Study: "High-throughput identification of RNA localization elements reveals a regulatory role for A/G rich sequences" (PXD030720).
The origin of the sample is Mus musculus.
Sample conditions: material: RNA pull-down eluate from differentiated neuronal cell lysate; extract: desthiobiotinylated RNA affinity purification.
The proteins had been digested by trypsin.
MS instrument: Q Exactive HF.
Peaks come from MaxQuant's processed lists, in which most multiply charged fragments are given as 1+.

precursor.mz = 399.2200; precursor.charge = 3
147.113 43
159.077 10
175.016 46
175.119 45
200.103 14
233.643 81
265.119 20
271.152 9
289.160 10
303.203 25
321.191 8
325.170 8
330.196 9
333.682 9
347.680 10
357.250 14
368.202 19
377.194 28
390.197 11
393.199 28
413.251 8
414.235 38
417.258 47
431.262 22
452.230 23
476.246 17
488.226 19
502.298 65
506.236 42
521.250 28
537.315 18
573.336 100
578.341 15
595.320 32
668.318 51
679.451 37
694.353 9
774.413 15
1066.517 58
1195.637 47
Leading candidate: HKEVEAAQGVK (almost certain, 99%)
Formula: C51H86N16O17
Monoisotopic mass: 1194.6357 Da
Bond coverage: 5 of 10
Source protein: Eukaryotic translation initiation factor 5B (Eif5b, Q05D44)
Protein positions: 918-928
Taxon: Mus musculus
Neutral mass: 1194.638 Da
Ions assigned:
y(1) 147.113
y(3) 303.203
y(4) 431.262
y(5) 502.298
y(6) 573.336
b(6) 694.353
b(6)²⁺ 347.680
y(4)-H2O 413.251
y(4)-NH3 414.235
b(3)-H2O 377.194
precursor 1195.637